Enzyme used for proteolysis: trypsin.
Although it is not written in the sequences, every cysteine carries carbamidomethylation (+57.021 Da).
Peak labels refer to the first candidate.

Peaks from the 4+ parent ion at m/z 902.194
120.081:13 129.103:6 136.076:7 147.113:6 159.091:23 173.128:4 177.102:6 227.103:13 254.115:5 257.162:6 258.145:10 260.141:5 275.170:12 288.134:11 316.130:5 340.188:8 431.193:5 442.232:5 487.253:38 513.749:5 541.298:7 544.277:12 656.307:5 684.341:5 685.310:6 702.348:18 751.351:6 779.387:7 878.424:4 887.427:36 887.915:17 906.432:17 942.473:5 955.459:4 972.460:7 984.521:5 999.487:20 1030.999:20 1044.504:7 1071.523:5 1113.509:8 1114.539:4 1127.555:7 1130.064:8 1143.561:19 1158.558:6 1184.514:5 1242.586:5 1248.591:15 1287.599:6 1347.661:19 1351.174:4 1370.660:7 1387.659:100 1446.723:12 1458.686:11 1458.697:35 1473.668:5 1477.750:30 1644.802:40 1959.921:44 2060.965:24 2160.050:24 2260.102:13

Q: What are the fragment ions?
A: 147.11 is y1 +K | 275.17 is y2 +Q | 487.25 is y4 +PD | 942.47 is y8 | 999.49 is y9 +G | 1127.56 is y10 +Q | 1387.66 is y12 +PY | 1458.70 is y13 +A | 779.39 is y14^2 +V | 1644.80 is y15 +S | 887.43 is y16^2 +E | 1959.92 is y17 +W | 2060.97 is y18 +T | 1031.00 is y18^2 | 2160.05 is y19 +V | 1130.06 is y20^2 +V | 431.19 is b4 | 544.28 is b5 +I | 906.43 is b8 +SFQ | 1248.59 is b12 | 1347.66 is b13 +V | 1446.72 is b14 +V | 129.10 is y1-18 | 257.16 is y2-18 | 258.15 is y2-17 | 878.42 is y16-18^2 | 1071.52 is y19-18^2 | 177.10 is a2 | 227.10 is internal PE | 260.14 is internal TW-28 | 288.13 is internal TW | 316.13 is internal WE | 340.19 is internal PEI | 442.23 is internal PSSAV | 541.30 is internal PSSAVV | 702.35 is internal PEISFQ | 120.08 is F immonium | 136.08 is Y immonium | 159.09 is W immonium

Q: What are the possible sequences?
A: GFPEISFQPSSAVVVTWESVAPYQGPSRDPDQK 99%

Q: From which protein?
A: Nidogen-1 (NID1, P14543), residues 141 to 173.